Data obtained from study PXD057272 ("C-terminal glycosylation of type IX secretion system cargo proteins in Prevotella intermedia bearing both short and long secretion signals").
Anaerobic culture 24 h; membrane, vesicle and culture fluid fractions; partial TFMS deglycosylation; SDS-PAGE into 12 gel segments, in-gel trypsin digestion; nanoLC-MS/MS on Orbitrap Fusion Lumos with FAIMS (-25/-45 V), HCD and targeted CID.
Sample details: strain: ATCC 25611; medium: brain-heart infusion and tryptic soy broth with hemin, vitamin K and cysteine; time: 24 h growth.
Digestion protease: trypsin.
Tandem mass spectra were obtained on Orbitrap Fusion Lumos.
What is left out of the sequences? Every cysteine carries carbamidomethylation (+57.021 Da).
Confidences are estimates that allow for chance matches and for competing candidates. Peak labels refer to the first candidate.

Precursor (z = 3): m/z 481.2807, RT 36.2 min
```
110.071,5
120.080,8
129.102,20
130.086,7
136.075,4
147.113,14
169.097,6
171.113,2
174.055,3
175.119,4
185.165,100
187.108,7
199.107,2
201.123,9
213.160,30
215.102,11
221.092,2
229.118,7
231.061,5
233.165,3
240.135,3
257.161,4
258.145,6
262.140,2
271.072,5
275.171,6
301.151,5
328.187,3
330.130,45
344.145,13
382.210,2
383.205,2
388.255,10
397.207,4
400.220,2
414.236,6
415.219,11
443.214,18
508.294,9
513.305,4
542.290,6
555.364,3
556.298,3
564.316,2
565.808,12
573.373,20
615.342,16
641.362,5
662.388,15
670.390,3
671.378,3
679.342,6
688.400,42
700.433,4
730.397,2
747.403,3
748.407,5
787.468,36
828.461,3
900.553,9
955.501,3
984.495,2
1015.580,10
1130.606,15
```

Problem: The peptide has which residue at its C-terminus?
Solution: K (lysine).

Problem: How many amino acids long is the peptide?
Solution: 13 residues in total.

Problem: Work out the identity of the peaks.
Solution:
147.11: y1 +K
275.17: y2 +Q
388.26: y3 +L
573.37: y5 +GK
688.40: y6 +D
787.47: y7 +V
900.55: y8 +L
1015.58: y9 +D
508.29: y9++
1130.61: y10 +D
565.81: y10++
615.34: y11++ +V
213.16: b2 +VI
129.10: y1-H2O
130.09: y1-NH3
257.16: y2-H2O
258.15: y2-NH3
670.39: y6-H2O
671.38: y6-NH3
185.17: a2
187.11: internal VD-CO
201.12: internal DL-CO
215.10: internal VD
229.12: internal DL
231.06: internal DD
301.15: internal DGK
328.19: internal IVD
330.13: internal VDD
344.15: internal DDL
400.22: internal VDGK
414.24: internal DGKL
443.21: internal IVDD

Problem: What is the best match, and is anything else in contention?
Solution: VIVDDLVDGKLQK
Confidence in the match: 99%

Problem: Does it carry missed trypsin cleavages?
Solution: 1 (after K10).

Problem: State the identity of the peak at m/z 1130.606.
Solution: Ion: y10. m/z: 1130.606. Corresponds to the last 10 residues (DDLVDGKLQK), charge 1+.

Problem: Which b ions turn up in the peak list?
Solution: b2.